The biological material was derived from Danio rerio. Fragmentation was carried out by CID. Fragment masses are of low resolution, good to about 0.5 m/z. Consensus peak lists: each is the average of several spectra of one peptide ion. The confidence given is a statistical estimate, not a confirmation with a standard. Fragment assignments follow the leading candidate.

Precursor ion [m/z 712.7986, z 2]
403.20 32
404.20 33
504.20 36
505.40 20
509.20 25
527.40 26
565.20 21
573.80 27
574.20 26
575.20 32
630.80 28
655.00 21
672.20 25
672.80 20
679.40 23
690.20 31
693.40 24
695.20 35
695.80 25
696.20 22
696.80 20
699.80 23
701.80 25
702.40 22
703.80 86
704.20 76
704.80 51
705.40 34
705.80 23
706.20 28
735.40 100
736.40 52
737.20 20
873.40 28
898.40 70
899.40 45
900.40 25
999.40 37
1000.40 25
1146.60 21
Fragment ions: 403.20: y4; 504.20: y5; 509.20: b4-H2O; 573.80: y10^2+; 575.20: y6; 672.20: b5-H2O; 690.20: b5; 703.80: precursor-H2O^2+; 735.40: y7; 736.40: y7 13C; 898.40: y8; 899.40: y8 13C; 999.40: y9; 1000.40: y9 13C; 1146.60: y10
Likeliest peptide: YDFTYC(+57.02)ATNGGR [confident, 99%]
Modified residues: carbamidomethylation on C6; Monoisotopic mass: 1423.5827 Da; Intensity explained: 48%; Bonds covered: 7 of 11; Order not shown by the fragments: Y1-D2, N9-R12